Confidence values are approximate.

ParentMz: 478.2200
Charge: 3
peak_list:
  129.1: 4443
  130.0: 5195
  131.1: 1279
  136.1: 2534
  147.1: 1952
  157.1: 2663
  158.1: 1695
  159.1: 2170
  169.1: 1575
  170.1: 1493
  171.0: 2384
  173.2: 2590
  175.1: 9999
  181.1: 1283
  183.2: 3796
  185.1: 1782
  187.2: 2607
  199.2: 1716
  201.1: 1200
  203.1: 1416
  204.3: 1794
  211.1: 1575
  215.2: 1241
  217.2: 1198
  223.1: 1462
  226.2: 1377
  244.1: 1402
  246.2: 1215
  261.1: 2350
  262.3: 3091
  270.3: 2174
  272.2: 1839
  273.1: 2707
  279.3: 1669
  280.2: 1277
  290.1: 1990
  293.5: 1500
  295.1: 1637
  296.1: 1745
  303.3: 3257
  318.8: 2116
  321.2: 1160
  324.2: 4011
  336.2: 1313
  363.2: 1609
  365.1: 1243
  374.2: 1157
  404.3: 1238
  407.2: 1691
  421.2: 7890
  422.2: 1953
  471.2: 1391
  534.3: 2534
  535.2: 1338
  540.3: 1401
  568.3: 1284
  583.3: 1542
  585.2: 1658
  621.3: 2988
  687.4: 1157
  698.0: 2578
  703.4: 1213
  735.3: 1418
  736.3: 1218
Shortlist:
* WHM[Oxidation]NLNSLMDR - very high, 99%
Modified residues: oxidation on M3
Molecular formula: C60H93N19O18S2
Calculated mass: 1431.6387 Da
Explained intensity: 32%
Source protein: Endonuclease domain-containing 1 protein (Endod1, Q8C522)
Taxon: Mus musculus
Observed mass: 1431.638 Da
Fragment annotation: 175.1 [y1], 290.1 [y2], 421.2 [y3], 534.3 [y4], 735.3 [y6], 324.2 [b2], 471.2 [b3], 585.2 [b4], 157.1 [y1-H2O], 272.2 [y2-H2O], 273.1 [y2-NH3], 296.1 [a2], 159.1 [imm(W)], 422.2 [y3 isotope]

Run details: Organism of origin: Mus musculus. Conditions of this sample: material: spinal cord lysate; extract: SDS-PAGE gel slice, in-gel trypsin digest. What were the spectra measured on? Orbitrap Fusion Lumos. Fragments were measured at unit resolution, so match them within 0.5 m/z.